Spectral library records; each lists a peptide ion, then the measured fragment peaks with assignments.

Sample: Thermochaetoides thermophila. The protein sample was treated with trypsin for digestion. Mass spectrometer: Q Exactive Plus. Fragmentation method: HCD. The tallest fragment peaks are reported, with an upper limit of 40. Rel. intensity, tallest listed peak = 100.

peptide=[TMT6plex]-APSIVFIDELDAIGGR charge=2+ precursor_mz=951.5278
173.466	24	?
230.170	81	whole tag
273.212	56	a1
301.206	100	b1
376.275	15	?
473.282	91	y5
485.290	15	b3
561.354	39	?
570.380	13	a4
593.349	16	?
598.375	30	b4
676.381	14	?
697.443	34	b5
701.392	15	y7
707.391	59	?
708.337	12	?
725.365	13	?
804.445	22	?
830.435	56	y8
844.512	26	b6
879.439	16	?
923.518	34	?
931.497	14	?
937.503	24	?
937.837	14	?
945.461	23	y9
949.518	15	?
957.597	14	b7
975.497	13	?
976.499	14	?
992.522	36	?
993.525	39	?
1058.547	19	y10
1072.622	26	b8
1205.614	43	y11
1304.683	29	y12
1429.774	19	b11
1601.849	76	y15
1744.927	15	?
1747.926	16	?
Estimated confidence: 0.99

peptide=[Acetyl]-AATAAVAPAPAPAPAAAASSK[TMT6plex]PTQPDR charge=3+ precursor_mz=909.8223
141.102	9	int AP-CO
169.097	29	int AP
173.462	5	?
173.472	5	?
175.118	9	y1
185.092	5	b2
240.134	10	int APA
266.149	13	int PAP
268.128	29	b3-H2O
286.139	13	b3
309.191	8	?
337.186	26	int APAP
339.165	58	b4-H2O
357.176	69	b4
387.198	6	y3
408.223	8	int PAPAA
410.202	6	b5-H2O
428.213	100	b5
505.276	7	int PAPAPA
527.281	29	b6
713.357	12	y6
813.443	23	y14^2
897.487	49	y16^2
897.989	61	y16^2 M+1
933.007	6	y17^2
981.532	46	y18^2
982.033	78	y18^2 M+1
1017.050	9	y19^2
1017.552	15	y19^2 M+1
1065.577	39	y20^2
1066.078	72	y20^2 M+1
1101.095	13	y21^2
1101.596	23	y21^2 M+1
1151.131	4	?
1244.676	4	y9
1315.714	5	y10
1386.751	6	y11
1458.800	4	?
1625.876	14	y14
1793.962	4	y16
Estimated confidence: 0.99

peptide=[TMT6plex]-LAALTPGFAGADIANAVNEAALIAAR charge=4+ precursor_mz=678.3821
120.080	17	imm F
155.081	8	int PG
175.119	6	y1
244.092	10	int NE
274.154	11	?
302.149	9	int PGF
315.129	9	int NEA
317.192	14	y3
350.232	6	?
373.186	6	int PGFA
414.290	7	b2
430.276	17	y4
485.327	28	b3
543.360	17	y5
598.411	53	b4
614.397	27	y6
616.271	19	?
648.860	6	?
655.425	8	?
671.464	5	a5
681.449	20	b5-H2O
685.434	30	y7
699.459	100	b5
705.349	9	?
729.356	6	?
752.453	13	?
800.394	6	?
814.477	16	y8
842.466	7	?
851.522	11	?
853.533	25	b7
911.496	5	y9-NH3
914.435	7	?
928.520	65	y9
985.472	9	?
1000.603	5	b8
1027.589	21	y10
1098.625	9	y11
1212.667	11	y12
1283.705	9	y13
Estimated confidence: 0.99